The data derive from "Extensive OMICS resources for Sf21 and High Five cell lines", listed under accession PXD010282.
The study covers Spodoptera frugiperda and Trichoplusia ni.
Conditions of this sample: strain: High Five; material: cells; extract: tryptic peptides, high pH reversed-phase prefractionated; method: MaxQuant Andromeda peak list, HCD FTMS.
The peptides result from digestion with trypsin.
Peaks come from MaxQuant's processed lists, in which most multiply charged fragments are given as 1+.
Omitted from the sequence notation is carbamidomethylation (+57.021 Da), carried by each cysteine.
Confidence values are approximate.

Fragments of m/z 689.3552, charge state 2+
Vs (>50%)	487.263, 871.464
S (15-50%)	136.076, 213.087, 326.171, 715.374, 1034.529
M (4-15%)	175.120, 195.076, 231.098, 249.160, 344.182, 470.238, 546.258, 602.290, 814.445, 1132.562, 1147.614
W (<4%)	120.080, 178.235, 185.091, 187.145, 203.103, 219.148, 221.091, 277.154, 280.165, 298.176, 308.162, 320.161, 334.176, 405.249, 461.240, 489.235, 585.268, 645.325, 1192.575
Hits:
1. ETLYGVLDPNTR - very high
Modified residues: none
Elemental formula: C60H96N16O21
Monoisotopic mass: 1376.6936 Da
Explained intensity: 92%
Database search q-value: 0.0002
Precursor neutral mass: 1376.696 Da
Order taken from the database: E1-T2, P9-T11
Assigned peaks: 487.263 = y(4) | 871.464 = y(8) | 1034.529 = y(9) | 715.374 = y(6) | 326.171 = b(3)-H2O | 213.087 = b(2)-H2O | 136.076 = imm. Y | 602.290 = y(5) | 814.445 = y(7) | 231.098 = b(2) | 1147.614 = y(10) | 344.182 = b(3) | 546.258 = b(5)-H2O | 470.238 = y(4)-NH3 | 249.160 = int(LY-CO) | 175.120 = y(1) | 203.103 = a(2) | 645.325 = b(6)-H2O | 489.235 = b(4)-H2O | 334.176 = int(LYG) | 277.154 = int(LY) | 221.091 = int(YG) | 320.161 = int(YGV) | 585.268 = y(5)-NH3